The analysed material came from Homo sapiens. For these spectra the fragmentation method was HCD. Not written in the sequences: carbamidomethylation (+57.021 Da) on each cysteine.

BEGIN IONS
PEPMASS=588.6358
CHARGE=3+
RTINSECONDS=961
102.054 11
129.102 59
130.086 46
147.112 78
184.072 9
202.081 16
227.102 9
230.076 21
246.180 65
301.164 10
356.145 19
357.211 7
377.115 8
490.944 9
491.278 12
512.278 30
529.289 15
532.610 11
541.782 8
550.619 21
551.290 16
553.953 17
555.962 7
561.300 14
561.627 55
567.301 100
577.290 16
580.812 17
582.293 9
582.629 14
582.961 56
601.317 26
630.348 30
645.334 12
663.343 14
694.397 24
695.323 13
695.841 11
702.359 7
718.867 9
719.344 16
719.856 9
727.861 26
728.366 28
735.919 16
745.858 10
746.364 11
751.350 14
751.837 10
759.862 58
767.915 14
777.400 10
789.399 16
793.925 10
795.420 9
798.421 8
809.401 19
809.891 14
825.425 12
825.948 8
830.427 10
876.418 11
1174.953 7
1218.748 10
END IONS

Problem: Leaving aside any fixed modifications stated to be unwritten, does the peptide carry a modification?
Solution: Yes, it bears oxidation on M3.

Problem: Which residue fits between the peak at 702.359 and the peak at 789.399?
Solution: Gap of 87.040 observed, consistent with residue mass 87.032 for serine (S).

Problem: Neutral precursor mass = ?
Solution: 1762.886 Da, the result of (m/z minus 1.00728) times 3.

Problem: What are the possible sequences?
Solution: NDM(ox)KVRKSSTPEEVK - 99%

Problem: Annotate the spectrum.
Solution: {"147.112": "y(1)", "246.180": "y(2)", "601.317": "y(5)", "301.164": "y(5)^2", "702.359": "y(6)", "789.399": "y(7)", "876.418": "y(8)", "580.812": "y(10)^2", "630.348": "y(11)^2", "694.397": "y(12)^2", "767.915": "y(13)^2", "512.278": "y(13)^3", "825.425": "y(14)^2", "550.619": "y(14)^3", "230.076": "b(2)", "377.115": "b(3)", "582.293": "b(10)^2", "759.862": "b(13)^2", "809.401": "b(14)^2", "129.102": "y(1)-H2O", "130.086": "y(1)-NH3", "357.211": "y(3)-H2O", "735.919": "y(13)-CH4SO^2", "751.350": "b(13)-NH3^2", "202.081": "a(2)", "567.301": "precursor-CH4SO^3", "582.629": "precursor-H2O^3", "582.961": "precursor-NH3^3", "227.102": "int(PE)", "356.145": "int(PEE)", "102.054": "immonium E"}